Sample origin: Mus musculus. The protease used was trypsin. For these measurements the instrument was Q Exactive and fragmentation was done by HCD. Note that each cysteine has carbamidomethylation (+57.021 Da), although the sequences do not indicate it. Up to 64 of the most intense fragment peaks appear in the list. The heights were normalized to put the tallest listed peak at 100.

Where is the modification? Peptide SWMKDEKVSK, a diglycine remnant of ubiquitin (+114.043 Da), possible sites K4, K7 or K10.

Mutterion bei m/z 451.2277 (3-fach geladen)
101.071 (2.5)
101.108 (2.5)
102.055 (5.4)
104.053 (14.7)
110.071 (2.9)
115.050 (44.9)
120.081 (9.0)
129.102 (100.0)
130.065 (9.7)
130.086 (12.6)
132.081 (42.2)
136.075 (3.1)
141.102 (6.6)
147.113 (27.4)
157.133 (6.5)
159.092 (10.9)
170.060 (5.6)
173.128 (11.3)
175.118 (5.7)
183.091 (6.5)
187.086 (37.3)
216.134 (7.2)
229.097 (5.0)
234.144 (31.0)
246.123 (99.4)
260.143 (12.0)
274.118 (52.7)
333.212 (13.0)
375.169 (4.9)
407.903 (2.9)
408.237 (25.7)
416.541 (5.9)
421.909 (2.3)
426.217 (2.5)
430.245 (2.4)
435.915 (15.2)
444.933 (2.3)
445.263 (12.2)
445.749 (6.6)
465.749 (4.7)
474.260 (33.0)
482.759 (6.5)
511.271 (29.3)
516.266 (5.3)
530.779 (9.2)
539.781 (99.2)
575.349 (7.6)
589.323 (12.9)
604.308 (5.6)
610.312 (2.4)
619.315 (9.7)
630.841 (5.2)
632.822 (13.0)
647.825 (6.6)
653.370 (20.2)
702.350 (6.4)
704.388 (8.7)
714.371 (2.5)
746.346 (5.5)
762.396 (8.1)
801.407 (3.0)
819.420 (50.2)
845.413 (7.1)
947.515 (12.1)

With the modification on K7 there is a fit to y(4) at 575.349, y(5) at 704.388 and y(6) at 819.420; with it on K4 there is not. Judged by y(1) at 147.113, y(2) at 234.144 and y(3) at 333.212, the fit is to K7 and not to K10. The modification resides on K7; written in full, SWMKDEK[GG]VSK.

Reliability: 0.99
Annotation: 129.102 (y(1)-H2O), 246.123 (a(2)), 539.781 (y(8)++), 274.118 (b(2)), 819.420 (y(6)), 474.260 (y(7)++), 234.144 (y(2)), 147.113 (y(1)), 104.053 (imm(M)), 333.212 (y(3)), 632.822 (y(9)++), 130.086 (y(1)-NH3), 947.515 (y(7)), 260.143 (MK internal), 159.092 (imm(W)), 530.779 (y(8)-H2O++), 704.388 (y(5)), 575.349 (y(4)), 216.134 (y(2)-H2O), 102.055 (imm(E)), 375.169 (MKD internal), 465.749 (y(7)-NH3++), 801.407 (y(6)-H2O), 101.108 (imm(K))